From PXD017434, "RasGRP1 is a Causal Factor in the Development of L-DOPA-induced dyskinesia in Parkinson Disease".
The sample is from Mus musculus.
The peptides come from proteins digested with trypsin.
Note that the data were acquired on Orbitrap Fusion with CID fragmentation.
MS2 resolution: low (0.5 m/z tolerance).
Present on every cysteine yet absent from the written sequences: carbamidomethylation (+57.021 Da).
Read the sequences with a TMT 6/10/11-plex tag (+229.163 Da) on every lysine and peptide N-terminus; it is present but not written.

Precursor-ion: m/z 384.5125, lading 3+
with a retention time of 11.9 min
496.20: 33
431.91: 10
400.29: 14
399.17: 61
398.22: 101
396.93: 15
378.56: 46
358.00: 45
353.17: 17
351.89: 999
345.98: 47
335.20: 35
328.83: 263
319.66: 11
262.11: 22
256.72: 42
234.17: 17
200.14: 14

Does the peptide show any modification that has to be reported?
Yes, this peptide carries phosphorylation on S2.

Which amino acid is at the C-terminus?
Arginine, i.e. R.

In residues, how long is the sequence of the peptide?
The peptide is 7 residues long.

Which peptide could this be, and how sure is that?
VS[+79.9663]PCHSR
Conf.: 90%

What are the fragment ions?
351.89 -> precursor-H3PO4+++, 328.83 -> y5++, 398.22 -> b2-H3PO4, 378.56 -> precursor-H2O+++, 496.20 -> b2, 262.11 -> y2

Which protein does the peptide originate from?
Kazrin (Kazn, Q69ZS8), residues 313 to 319.

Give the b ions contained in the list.
b2.

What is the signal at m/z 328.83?
The signal at m/z 328.83 corresponds to y5++, namely the last 5 residues (PCHSR), charge 2+.